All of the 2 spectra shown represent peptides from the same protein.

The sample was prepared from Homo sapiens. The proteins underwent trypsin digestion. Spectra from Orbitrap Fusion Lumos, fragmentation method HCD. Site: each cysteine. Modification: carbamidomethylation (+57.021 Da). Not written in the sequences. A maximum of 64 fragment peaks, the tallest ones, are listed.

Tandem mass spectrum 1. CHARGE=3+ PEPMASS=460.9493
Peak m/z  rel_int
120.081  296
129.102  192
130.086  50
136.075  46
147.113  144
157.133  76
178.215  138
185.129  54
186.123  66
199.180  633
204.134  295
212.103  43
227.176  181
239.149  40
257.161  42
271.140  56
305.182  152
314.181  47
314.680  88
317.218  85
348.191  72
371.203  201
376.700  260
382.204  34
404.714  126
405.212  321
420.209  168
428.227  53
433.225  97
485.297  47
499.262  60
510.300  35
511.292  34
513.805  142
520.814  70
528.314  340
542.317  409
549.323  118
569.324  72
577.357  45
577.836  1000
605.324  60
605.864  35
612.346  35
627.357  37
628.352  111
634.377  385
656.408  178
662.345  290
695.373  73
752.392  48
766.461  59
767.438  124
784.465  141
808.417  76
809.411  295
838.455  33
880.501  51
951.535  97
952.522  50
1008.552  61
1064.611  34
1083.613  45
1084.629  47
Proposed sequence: ILAGK(+114.04)QKPNLGK (secure)
Assignments: 129.102 y1-H2O, 130.086 y1-NH3, 147.113 y1, 157.133 int(LA-CO), 185.129 int(LA), 186.123 y2-H2O, 199.180 a2, 204.134 y2, 212.103 int(PN), 227.176 b2, 257.161 int(QK), 317.218 y3, 371.203 int(K(+114.04)Q), 428.227 int(GK(+114.04)Q), 499.262 int(AGK(+114.04)Q), 511.292 y5-NH3, 513.805 y8++, 528.314 y5, 542.317 y9++, 569.324 y10-NH3++, 577.836 y10++, 634.377 y11++, 656.408 y6, 767.438 y7-NH3, 784.465 y7, 1064.611 b9, 1083.613 y9

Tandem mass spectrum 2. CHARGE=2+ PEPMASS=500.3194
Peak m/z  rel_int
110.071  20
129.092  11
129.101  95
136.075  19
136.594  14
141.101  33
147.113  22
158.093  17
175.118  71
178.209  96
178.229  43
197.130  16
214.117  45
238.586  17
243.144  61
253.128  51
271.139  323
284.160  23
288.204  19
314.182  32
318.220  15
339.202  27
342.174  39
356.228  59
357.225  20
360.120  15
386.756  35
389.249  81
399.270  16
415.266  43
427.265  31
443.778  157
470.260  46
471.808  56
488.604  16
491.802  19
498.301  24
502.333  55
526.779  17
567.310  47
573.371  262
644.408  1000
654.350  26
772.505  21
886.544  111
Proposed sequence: LK(+114.04)AAITIR (secure)
Assignments: 158.093 y1-NH3, 175.118 y1, 288.204 y2, 314.182 int(K(+114.04)A), 339.202 b2-NH3, 356.228 b2, 389.249 y3, 399.270 a3, 427.265 b3, 443.778 y7++, 491.802 p-NH3++, 498.301 b4, 502.333 y4, 573.371 y5, 644.408 y6, 886.544 y7

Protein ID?
ATP-binding cassette sub-family E member 1 (ABCE1, P61221).

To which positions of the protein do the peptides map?
ILAGKQKPNLGK (122-133), LKAAITIR (253-260).

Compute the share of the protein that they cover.
Residues covered: 20; residues in the protein: 599; coverage: 3%.